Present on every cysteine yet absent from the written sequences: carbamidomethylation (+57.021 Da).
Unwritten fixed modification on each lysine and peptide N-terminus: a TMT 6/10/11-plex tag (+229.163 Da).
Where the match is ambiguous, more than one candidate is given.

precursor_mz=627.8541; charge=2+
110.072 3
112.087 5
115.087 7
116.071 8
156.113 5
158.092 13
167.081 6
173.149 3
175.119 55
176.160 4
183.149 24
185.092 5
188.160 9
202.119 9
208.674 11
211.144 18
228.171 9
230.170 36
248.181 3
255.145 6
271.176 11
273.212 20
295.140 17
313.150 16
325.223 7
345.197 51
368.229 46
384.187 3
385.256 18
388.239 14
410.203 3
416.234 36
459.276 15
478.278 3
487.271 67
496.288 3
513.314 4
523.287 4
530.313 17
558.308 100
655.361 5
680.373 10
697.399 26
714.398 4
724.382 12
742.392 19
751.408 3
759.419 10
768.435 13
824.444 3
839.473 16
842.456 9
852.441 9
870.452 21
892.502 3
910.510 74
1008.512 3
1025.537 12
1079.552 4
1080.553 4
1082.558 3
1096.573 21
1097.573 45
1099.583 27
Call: DAAAPSQPLR (99%)
Mods: only the fixed ones
Precursor error: +0.4 ppm
Bond coverage: 8 of 9
Protein: Cadherin-related family member 5 (CDHR5, Q9HBB8)
Position in protein: 375-384
Organism: Homo sapiens
Neutral mass: 1253.694 Da
Peak identities: 112.09 [immonium R-NH3], 158.09 [y1-NH3], 167.08 [int. PS-H2O], 175.12 [y1], 183.15 [int. PL-CO], 185.09 [int. PS], 211.14 [int. PL], 230.17 [whole tag], 271.18 [y2-NH3], 295.14 [int. PSQ-H2O], 313.15 [int. PSQ], 345.20 [b1], 368.23 [y3-NH3], 384.19 [int. APSQ], 385.26 [y3], 388.24 [a2], 410.20 [int. PSQP], 416.23 [b2], 459.28 [a3], 487.27 [b3], 496.29 [y4-NH3], 513.31 [y4], 523.29 [int. PSQPL], 530.31 [a4], 558.31 [b4], 655.36 [b5], 680.37 [y6-NH3], 697.40 [y6], 714.40 [a6], 724.38 [b6-H2O], 742.39 [b6], 751.41 [y7-NH3], 768.44 [y7], 839.47 [y8], 842.46 [a7], 852.44 [b7-H2O], 870.45 [b7], 892.50 [y9-H2O], 910.51 [y9]

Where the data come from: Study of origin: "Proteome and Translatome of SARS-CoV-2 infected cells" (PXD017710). The sample was sourced from Homo sapiens. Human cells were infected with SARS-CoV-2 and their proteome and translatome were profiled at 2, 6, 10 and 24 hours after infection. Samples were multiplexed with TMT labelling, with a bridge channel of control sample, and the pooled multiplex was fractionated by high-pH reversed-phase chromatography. Cleaved with trypsin. Tandem mass spectra were obtained on Q Exactive HF by means of HCD fragmentation.